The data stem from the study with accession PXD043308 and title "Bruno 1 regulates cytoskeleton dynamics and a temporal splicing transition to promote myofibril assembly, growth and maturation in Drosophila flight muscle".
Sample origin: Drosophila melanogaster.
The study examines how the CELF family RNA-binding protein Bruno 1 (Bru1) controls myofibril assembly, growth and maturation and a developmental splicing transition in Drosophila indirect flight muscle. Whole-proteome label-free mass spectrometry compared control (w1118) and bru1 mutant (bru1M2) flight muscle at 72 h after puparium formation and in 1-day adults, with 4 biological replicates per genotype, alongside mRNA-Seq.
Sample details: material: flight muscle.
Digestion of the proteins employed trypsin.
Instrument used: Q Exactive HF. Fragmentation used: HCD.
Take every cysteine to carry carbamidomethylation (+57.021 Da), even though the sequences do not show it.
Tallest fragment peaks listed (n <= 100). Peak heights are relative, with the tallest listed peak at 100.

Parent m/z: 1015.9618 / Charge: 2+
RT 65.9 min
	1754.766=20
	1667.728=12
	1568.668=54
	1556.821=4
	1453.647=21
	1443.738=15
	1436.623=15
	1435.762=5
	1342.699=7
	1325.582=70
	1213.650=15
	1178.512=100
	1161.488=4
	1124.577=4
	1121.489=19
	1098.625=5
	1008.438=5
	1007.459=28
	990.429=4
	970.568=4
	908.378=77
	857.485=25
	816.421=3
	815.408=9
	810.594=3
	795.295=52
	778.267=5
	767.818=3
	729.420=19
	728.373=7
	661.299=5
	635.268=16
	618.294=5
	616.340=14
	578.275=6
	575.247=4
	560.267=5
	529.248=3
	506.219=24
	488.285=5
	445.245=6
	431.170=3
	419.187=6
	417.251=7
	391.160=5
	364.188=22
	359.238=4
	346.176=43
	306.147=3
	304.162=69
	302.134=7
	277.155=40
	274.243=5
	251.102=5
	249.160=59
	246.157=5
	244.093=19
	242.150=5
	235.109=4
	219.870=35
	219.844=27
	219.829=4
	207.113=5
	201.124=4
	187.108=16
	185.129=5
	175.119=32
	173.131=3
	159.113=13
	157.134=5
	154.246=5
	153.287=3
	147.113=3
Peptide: YLSVDQFGNVLCESDER
Reliability: 99%
Mods: only the fixed ones
Precursor mass error: +1.9 ppm
Matched intensity: 71%
Bonds covered: 14 of 16
Source protein: Protein singed (sn, Q24524)
Neutral mass: 2029.909 Da
Order taken from the database: Y1-L2, N9-V10
Assigned peaks: 175.119 y(1), 304.162 y(2), 419.187 y(3), 506.219 y(4), 635.268 y(5), 795.295 y(6), 908.378 y(7), 1121.489 y(9), 1178.512 y(10), 1325.582 y(11), 1453.647 y(12), 1568.668 y(13), 1667.728 y(14), 1754.766 y(15), 277.155 b(2), 364.188 b(3), 778.267 y(6)-NH3, 990.429 y(8)-NH3, 1161.488 y(10)-NH3, 1436.623 y(12)-NH3, 346.176 b(3)-H2O, 445.245 b(4)-H2O, 560.267 b(5)-H2O, 249.160 a(2), 159.113 int(SV-CO), 187.108 int(SV), 201.124 int(LS), 244.093 int(DQ), 302.134 int(SVD), 391.160 int(DQF)